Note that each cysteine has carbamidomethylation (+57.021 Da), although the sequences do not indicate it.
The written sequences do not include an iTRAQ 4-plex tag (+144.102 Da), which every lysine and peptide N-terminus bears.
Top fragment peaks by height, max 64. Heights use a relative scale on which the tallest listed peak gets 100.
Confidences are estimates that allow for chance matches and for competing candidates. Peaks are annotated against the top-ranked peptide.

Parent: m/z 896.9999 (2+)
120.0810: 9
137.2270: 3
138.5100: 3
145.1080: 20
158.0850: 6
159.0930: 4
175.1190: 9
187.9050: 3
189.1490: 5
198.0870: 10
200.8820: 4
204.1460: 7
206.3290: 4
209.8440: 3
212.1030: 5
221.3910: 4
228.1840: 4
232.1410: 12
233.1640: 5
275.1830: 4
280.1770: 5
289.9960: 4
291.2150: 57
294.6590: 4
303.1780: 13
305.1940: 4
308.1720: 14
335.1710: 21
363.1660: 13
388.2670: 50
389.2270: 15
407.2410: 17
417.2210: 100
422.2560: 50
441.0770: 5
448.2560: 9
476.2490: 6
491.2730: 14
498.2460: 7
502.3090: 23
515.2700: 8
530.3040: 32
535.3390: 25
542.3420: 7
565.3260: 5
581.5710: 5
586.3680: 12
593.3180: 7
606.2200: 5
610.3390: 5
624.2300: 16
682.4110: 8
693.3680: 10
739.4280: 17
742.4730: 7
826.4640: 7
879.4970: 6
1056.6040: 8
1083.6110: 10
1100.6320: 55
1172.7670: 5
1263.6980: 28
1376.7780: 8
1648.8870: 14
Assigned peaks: 120.0810 is F immonium | 145.1080 is intact tag | 204.1460 is a1 | 212.1030 is internal PN | 232.1410 is b1 | 275.1830 is a2 | 291.2150 is y1 | 303.1780 is b2 | 388.2670 is y2 | 389.2270 is a3 | 417.2210 is b3 | 502.3090 is a4 | 515.2700 is internal PNFR | 530.3040 is b4 | 586.3680 is y4 | 693.3680 is b5 | 742.4730 is y5 | 1083.6110 is y8-NH3 | 1100.6320 is y8 | 1263.6980 is y9 | 1376.7780 is y10
Hits:
#1 SANIYPNFRPTPK (99%)
Modifications: only the fixed ones | Molecular formula: C77[13C]6H129N21[15N]2O21 | Share of listed intensity explained: 56% | Backbone bonds with an ion: 9 of 12 | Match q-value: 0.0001 | Source protein: NADH dehydrogenase [ubiquinone] 1 beta subcomplex subunit 4 (Ndufb4, Q9CQC7) | Location: 73-85 | Protein's organism: Mus musculus | Precursor neutral mass: 1791.985 Da

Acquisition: Species: Mus musculus. Sample details: material: sperm; itraq mix: Cmtm4 knockout and wild type. The proteins were cleaved with trypsin. The mass spectrometer was Q Exactive.